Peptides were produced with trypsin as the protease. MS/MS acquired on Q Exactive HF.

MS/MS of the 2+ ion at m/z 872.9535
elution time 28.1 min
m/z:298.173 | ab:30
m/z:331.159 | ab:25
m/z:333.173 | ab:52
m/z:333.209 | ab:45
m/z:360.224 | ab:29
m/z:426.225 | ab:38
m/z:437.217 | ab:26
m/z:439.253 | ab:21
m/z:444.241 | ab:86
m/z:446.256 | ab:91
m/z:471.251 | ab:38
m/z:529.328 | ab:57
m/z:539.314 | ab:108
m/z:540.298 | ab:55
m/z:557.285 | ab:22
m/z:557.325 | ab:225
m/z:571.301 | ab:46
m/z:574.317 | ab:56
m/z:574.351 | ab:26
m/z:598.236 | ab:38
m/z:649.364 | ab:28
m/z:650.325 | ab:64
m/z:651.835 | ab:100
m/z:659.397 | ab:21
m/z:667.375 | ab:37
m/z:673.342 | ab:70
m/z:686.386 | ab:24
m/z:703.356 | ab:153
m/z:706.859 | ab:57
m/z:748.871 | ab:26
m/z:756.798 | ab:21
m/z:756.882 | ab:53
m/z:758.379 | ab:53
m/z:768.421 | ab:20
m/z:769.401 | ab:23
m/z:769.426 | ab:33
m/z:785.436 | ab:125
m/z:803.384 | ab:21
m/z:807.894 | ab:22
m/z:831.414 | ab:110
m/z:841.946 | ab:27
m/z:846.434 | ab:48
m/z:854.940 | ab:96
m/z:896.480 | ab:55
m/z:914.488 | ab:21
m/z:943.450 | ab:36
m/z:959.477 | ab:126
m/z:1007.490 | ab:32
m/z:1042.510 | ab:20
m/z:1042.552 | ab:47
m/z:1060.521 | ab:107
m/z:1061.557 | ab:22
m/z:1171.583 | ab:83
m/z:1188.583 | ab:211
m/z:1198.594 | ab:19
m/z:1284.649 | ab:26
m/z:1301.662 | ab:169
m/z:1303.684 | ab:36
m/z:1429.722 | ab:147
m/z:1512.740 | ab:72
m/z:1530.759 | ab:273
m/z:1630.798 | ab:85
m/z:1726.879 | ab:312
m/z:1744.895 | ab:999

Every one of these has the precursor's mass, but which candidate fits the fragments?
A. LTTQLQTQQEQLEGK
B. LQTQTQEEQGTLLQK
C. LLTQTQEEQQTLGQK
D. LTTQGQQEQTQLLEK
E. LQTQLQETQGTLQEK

Candidate A, LTTQLQTQQEQLEGK. Matched b and y ions by option: 16 for A, 2 for B, 3 for C, 4 for D and 1 for E.

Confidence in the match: 0.99
Peak identities:
- 298.17: b3-18
- 331.16: internal TTQ
- 333.17: y3
- 426.23: b4-18
- 444.24: b4
- 446.26: y4
- 471.25: internal TQLQ
- 529.33: a5
- 539.31: b5-18
- 540.30: b5-17
- 557.29: y5-17
- 557.33: b5
- 574.32: y5
- 667.38: b6-18
- 703.36: y6
- 706.86: y12-17^2
- 756.88: y13-18^2
- 768.42: b7-18
- 769.40: b7-17
- 807.89: y14-17^2
- 831.41: y7
- 896.48: b8-18
- 914.49: b8
- 959.48: y8
- 1042.51: y9-18
- 1042.55: b9
- 1060.52: y9
- 1171.58: b10
- 1188.58: y10
- 1284.65: y11-17
- 1301.66: y11
- 1429.72: y12
- 1512.74: y13-18
- 1530.76: y13
- 1744.90: precursor